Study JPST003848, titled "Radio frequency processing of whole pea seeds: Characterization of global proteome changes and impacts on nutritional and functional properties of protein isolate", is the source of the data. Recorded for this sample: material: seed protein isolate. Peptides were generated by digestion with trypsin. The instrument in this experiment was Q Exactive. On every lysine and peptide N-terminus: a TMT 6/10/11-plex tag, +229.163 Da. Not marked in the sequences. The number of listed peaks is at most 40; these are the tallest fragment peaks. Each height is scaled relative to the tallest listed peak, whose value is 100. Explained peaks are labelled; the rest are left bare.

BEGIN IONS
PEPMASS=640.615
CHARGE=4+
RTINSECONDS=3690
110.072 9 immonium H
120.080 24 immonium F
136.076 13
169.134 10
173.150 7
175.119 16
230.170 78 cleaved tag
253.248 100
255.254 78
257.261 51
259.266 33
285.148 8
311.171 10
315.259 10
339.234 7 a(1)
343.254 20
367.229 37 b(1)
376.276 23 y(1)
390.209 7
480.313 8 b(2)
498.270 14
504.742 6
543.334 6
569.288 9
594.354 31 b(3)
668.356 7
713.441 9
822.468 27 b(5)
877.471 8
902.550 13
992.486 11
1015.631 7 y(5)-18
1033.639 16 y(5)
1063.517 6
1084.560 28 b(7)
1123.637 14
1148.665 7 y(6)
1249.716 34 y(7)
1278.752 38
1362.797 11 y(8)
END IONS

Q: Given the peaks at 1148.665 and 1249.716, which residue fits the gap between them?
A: They sit 101.051 apart, and that matches threonine (T) (residue mass 101.048).

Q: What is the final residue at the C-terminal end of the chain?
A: The residue is lysine (K).

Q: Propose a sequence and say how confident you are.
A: HLNLDFDLITDENGKK
Chance of being right: 99%

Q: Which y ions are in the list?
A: y1, y5, y6, y7 and y8.

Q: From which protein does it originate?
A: Large ribosomal subunit protein uL6 (RPL9, P30707, Pisum sativum), residues 40 to 55; the same sequence is also encoded elsewhere (other genes: 1).